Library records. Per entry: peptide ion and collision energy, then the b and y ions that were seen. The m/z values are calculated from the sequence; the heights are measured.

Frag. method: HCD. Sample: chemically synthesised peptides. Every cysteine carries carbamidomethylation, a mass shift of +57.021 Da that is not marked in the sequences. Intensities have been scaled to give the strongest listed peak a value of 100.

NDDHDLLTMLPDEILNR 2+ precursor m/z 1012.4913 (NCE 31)
175.119 14 y1
289.162 4 y2
402.246 9 y3
482.163 21 b4
515.330 13 y4
597.190 84 b5
644.373 44 y5
710.274 67 b6
823.358 33 b7
840.443 9 y14 2+
856.452 94 y7
897.956 4 y15 2+
924.406 15 b8
969.536 50 y8
1055.446 10 b9
1100.577 45 y9
1168.530 14 b10
1201.625 100 y10
1314.709 62 y11
1427.793 34 y12
1542.820 24 y13

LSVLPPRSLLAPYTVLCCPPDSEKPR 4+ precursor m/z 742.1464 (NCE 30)
175.119 5 y1
201.123 38 b2
272.172 15 y2
300.192 36 b3
400.267 8 y3
413.276 12 b4
414.714 4 y7 2+
463.241 69 y8 2+
482.303 4 b9 2+
529.309 2 y4
538.845 1 b10 2+
543.256 22 y9 2+
606.955 23 y15 3+
616.341 18 y5
622.890 2 b12 2+
623.271 26 y10 2+
630.634 4 y16 3+
679.813 31 y11 2+
729.347 16 y12 2+
731.368 6 y6
779.871 25 y13 2+
819.419 4 y21 3+
828.421 25 y7
850.515 1 b8
851.770 71 y22 3+
861.403 13 y14 2+
889.465 23 y23 3+
909.929 36 y15 2+
922.487 16 y24 3+
925.474 100 y8
945.448 7 y16 2+
951.498 18 y25 3+
963.599 7 b9
1076.683 10 b10
1085.504 28 y9
1147.720 39 b11
1245.535 28 y10
1358.619 14 y11
1407.836 3 b13
1457.688 2 y12

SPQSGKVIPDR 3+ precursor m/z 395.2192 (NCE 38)
175.119 61 y1
185.092 9 b2
194.103 7 y3 2+
290.146 8 y2
313.151 7 b3
387.199 100 y3
400.183 2 b4
436.253 2 y8 2+
457.204 2 b5
500.283 25 y4
585.299 3 b6
599.351 15 y5
684.367 2 b7
727.446 1 y6
784.468 4 y7
871.500 4 y8

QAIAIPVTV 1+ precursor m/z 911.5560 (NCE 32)
200.103 14 b2
219.134 13 y2
313.187 48 b3
318.202 2 y3
384.224 100 b4
415.255 45 y4
497.308 12 b5
528.339 5 y5

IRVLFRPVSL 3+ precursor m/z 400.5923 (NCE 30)
132.102 46 y1
219.134 22 y2
270.192 9 b2
369.261 10 b3
393.261 35 b6 2+
415.255 1 y4
441.787 15 b7 2+
482.345 7 b4
491.321 67 b8 2+
534.837 100 b9 2+
543.843 2 y9 2+
571.356 4 y5
629.413 5 b5
718.425 5 y6
785.514 1 b6
882.567 1 b7

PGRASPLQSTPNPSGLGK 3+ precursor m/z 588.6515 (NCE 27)
147.113 3 y1
204.134 5 y2
283.656 9 b6 2+
340.198 10 b7 2+
374.240 2 y4
385.214 37 y8 2+
404.227 50 b8 2+
435.738 5 y9 2+
447.743 14 b9 2+
469.252 5 b5
498.267 11 b10 2+
543.283 1 y11 2+
558.325 24 y6
566.305 3 b6
603.815 3 b12 2+
672.367 5 y7
679.389 30 b7
769.420 100 y8
807.447 12 b8
870.468 9 y9
894.479 4 b9
957.500 26 y10
995.527 10 b10
1085.559 3 y11

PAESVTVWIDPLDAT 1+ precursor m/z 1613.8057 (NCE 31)
298.140 100 b3
385.172 52 b4
484.240 33 b5
516.266 60 y5
585.288 57 b6
684.356 46 b7
870.436 30 b8

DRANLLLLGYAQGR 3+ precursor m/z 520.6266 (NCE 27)
175.119 3 y1
232.140 3 y2
285.653 2 b5 2+
297.653 5 y5 2+
326.164 1 y6 2+
342.195 12 b6 2+
360.199 8 y3
382.706 8 y7 2+
398.737 9 b7 2+
431.236 22 y4
439.248 1 y8 2+
455.279 2 b8 2+
457.215 3 b4
483.790 2 b9 2+
570.299 31 b5
594.299 24 y5
651.321 100 y6
683.383 47 b6
764.405 30 y7
796.468 60 b7
877.489 11 y8
909.552 4 b8
966.573 7 b9

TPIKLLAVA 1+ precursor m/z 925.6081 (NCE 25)
312.192 3 b3
440.287 9 b4
553.371 19 b5
614.424 4 y6
666.455 29 b6
727.508 1 y7
737.492 47 b7
836.560 100 b8

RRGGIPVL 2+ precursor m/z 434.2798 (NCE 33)
132.102 18 y1
214.130 6 b4 2+
231.170 8 y2
270.672 16 b5 2+
313.210 3 b2
319.198 100 b6 2+
328.223 23 y3
368.732 52 b7 2+
427.252 6 b4
540.336 29 b5
637.389 5 b6
736.458 3 b7

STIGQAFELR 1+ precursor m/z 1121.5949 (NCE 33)
175.119 94 y1
288.203 100 y2
558.288 25 b6
635.351 19 y5
834.399 11 b8
933.515 12 y8

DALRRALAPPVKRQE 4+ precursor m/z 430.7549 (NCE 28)
148.060 1 y1
280.661 3 y4 2+
289.843 1 b8 3+
306.682 2 b5 2+
322.194 2 b9 3+
398.743 16 b7 2+
422.254 2 y11 3+
427.248 6 y7 2+
432.220 7 y3
434.262 100 b8 2+
482.300 2 b13 3+
482.788 5 b9 2+
524.986 2 b14 3+
531.314 4 b10 2+
560.315 20 y4
580.849 4 b11 2+
659.383 4 y5
756.436 2 y6